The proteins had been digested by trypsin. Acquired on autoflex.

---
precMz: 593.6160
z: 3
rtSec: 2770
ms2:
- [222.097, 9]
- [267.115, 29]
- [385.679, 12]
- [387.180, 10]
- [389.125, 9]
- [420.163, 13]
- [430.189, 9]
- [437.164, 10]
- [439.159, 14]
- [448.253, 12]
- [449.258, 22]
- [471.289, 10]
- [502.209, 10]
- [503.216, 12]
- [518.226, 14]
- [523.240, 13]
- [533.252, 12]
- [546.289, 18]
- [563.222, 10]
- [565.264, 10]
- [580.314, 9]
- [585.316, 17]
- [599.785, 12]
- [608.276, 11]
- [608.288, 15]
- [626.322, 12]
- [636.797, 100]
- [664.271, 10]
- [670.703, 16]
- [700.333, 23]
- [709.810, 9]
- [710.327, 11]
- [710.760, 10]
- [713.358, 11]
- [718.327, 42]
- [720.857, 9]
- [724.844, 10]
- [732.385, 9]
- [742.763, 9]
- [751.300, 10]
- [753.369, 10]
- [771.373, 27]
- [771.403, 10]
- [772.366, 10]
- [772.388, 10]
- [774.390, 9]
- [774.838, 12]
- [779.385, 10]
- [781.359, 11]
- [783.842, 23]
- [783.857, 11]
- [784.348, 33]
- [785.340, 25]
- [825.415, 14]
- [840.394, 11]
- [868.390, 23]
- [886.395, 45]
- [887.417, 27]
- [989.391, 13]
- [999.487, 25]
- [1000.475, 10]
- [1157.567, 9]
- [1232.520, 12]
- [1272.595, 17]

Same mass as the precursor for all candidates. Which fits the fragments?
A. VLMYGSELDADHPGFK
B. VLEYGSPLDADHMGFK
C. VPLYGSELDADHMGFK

A, VLMYGSELDADHPGFK.

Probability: 99%
Assigned peaks: y4 at 448.253 | y5 at 585.316 | y6 at 700.333 | y7 at 771.373 | y8 at 886.395 | y9 at 999.487 | y11²⁺ at 608.288 | y12 at 1272.595 | y12²⁺ at 636.797 | y13²⁺ at 718.327 | y14²⁺ at 783.842 | y15²⁺ at 840.394 | y7-H2O at 753.369 | y8-H2O at 868.390 | y13-NH3²⁺ at 709.810 | y14-H2O²⁺ at 774.838 | internal YGSE at 437.164 | internal DADH at 439.159 | y14²⁺ isotope at 784.348